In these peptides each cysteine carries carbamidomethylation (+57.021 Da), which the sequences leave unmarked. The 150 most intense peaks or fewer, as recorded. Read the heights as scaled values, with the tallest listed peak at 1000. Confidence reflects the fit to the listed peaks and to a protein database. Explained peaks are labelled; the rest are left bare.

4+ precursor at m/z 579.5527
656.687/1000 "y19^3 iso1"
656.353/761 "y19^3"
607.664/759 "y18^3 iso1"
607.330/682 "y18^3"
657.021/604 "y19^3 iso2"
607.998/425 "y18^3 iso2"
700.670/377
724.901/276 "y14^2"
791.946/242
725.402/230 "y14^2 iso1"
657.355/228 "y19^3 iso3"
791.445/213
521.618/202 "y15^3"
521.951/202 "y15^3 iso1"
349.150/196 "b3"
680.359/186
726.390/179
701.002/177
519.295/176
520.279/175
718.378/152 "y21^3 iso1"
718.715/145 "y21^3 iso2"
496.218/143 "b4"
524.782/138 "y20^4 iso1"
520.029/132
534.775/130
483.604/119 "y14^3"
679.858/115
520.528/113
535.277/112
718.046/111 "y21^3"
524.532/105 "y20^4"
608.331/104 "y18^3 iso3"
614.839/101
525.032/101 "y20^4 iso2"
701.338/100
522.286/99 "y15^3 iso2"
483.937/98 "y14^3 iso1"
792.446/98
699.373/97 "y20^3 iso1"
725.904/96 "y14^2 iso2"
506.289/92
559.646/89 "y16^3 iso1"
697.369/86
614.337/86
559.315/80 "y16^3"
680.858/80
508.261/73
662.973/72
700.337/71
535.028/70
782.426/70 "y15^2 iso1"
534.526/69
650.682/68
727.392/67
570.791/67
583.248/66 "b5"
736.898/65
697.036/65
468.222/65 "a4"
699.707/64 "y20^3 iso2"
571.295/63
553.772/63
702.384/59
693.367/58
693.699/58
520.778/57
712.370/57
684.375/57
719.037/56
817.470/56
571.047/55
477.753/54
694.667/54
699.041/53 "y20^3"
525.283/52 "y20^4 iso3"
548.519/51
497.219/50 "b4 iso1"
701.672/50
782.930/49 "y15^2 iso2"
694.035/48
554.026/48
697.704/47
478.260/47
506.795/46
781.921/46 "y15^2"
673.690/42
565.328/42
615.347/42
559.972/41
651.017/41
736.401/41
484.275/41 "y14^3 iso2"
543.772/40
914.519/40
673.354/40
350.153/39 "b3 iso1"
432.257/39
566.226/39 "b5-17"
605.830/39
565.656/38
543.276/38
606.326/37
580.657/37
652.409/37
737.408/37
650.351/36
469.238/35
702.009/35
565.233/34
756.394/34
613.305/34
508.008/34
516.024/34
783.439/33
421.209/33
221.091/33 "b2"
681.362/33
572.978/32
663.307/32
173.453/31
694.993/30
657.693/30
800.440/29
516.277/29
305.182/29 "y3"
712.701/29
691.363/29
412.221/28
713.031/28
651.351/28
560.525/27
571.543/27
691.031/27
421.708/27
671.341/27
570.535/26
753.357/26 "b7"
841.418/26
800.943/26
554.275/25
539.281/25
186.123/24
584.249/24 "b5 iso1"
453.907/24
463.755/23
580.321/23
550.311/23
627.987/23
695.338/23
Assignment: YGQFSGLNPGGRPITPPRN[Deamidated]SAK, probability 0.70; YGQFSGLNPGGRPITPPR[Deamidated]NSAK, probability 0.20

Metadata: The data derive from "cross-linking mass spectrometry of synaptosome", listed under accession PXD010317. Sample source (organism): Mus musculus. Experimental condition: run type: fraction series; strain: C57BL/6; material: hippocampus; extract: synaptosome fraction; treatment: DSSO cross-linking; fraction: SCX fraction 18. Proteins were digested with trypsin. MS2 spectra: CID, acquired on LTQ Orbitrap Elite.